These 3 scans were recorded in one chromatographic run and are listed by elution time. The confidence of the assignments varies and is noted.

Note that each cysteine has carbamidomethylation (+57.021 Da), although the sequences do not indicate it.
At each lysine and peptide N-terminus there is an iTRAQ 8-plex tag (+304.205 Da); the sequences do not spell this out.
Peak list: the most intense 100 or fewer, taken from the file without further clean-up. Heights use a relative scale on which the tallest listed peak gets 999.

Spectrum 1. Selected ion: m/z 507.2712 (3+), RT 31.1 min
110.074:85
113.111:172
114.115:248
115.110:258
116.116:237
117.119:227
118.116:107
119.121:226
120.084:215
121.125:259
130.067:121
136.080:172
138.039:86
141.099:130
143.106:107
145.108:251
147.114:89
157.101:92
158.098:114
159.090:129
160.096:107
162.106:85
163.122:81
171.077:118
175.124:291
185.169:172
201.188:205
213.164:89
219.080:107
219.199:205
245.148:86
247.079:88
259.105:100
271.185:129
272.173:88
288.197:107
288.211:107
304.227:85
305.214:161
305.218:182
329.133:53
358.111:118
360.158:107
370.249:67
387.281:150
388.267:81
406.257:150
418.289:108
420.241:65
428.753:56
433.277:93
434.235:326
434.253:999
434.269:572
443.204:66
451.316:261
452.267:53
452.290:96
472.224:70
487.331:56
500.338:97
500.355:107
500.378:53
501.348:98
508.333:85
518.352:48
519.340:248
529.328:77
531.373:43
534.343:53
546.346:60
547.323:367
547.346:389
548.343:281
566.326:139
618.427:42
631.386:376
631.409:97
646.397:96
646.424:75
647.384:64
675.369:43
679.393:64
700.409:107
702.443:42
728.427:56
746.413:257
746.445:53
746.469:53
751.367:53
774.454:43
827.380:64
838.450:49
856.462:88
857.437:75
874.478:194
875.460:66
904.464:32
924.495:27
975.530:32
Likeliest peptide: no confident match

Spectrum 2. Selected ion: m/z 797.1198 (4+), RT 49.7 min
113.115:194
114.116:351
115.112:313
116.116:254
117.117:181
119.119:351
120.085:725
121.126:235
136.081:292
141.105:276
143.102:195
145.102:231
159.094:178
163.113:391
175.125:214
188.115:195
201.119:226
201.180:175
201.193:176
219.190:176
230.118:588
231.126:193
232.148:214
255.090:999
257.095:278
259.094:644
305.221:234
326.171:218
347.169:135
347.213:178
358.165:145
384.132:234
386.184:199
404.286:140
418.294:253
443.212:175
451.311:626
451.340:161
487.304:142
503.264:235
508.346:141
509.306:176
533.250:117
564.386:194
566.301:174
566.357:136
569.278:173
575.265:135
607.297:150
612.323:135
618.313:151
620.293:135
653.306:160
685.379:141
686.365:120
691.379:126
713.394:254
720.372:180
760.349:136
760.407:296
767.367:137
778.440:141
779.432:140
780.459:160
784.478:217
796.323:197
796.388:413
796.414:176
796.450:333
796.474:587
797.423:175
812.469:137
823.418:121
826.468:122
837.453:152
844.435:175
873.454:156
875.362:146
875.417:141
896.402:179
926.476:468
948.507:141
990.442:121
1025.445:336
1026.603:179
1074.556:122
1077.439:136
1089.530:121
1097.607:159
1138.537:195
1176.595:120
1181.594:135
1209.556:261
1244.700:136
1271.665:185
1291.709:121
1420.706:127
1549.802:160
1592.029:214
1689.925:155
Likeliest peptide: IGSESSEYSAEGNGLEMGTEISDSK
Chance of being right: 85%
Formula: C118[13C]14H213N33[15N]2O53S | Intensity explained: 15% | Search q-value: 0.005 | Protein match: Virilizer N-terminal domain-containing protein (Ahy_A02g005689, A0A445E7I5)
Matched peaks: 451.311 = y1, 114.116 = tag reporter, 119.119 = tag reporter, 115.112 = tag reporter, 760.407 = b5-H2O, 116.116 = tag reporter, 418.294 = b1, 113.115 = tag reporter, 1271.665 = y9, 117.117 = tag reporter, 778.440 = b5, 691.379 = b4

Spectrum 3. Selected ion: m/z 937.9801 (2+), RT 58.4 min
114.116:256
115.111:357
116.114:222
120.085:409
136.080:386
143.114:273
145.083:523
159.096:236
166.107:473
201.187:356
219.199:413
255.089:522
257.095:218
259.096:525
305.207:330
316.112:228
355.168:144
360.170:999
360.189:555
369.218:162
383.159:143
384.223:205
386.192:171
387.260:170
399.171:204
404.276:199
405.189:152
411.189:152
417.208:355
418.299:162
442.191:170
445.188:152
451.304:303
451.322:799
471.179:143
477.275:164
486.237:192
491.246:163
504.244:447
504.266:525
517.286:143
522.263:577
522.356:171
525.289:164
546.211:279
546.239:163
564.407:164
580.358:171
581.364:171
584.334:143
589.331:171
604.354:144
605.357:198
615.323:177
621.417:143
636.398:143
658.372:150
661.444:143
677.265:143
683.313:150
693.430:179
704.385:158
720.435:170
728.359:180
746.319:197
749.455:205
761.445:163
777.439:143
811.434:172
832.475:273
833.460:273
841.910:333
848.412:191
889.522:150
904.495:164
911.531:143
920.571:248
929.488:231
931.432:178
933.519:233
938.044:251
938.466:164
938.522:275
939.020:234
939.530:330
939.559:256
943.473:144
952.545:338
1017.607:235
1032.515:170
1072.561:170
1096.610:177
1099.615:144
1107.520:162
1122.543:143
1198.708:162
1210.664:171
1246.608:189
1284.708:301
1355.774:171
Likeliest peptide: not identified

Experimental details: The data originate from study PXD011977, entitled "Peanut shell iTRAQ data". This one is from Arachis hypogaea. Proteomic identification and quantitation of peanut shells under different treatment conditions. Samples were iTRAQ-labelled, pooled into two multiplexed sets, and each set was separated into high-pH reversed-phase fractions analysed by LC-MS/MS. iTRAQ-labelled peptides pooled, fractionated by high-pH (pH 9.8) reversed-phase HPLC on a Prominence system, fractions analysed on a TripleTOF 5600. Experimental condition: run type: fraction series; material: shell; extract: high-pH reversed-phase peptide fraction; itraq channels: mixed treatment conditions. Peptides were generated by digestion with trypsin. The data come from TripleTOF 5600.